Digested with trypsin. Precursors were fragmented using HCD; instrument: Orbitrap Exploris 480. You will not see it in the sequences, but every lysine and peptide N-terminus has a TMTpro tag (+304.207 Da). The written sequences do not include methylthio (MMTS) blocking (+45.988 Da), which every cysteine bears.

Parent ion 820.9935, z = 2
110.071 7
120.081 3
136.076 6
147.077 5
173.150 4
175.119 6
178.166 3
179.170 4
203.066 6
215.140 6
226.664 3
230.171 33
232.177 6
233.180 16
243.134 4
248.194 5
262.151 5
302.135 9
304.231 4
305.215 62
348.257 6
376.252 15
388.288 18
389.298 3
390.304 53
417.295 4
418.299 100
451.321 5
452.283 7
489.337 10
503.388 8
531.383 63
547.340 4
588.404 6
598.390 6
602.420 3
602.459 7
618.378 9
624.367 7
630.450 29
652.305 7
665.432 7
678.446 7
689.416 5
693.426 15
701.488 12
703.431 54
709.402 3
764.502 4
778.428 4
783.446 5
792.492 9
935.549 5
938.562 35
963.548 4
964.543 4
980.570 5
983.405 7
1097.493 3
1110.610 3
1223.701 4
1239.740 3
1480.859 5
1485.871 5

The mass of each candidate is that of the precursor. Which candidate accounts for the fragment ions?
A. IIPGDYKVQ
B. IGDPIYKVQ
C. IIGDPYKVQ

C, sequence IIGDPYKVQ.

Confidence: 0.98
Peak annotations: immonium Y 136.08, y1 147.08, whole tag 305.22, a1 390.30, b1 418.30, a2 503.39, b2 531.38, b3 588.40, y3 678.45, b7-H2O++ 689.42, PYK internal 693.43, b4 703.43, PYKV internal 792.49, a6 935.55, y5 938.56, b6 963.55, y7 1110.61, y8 1223.70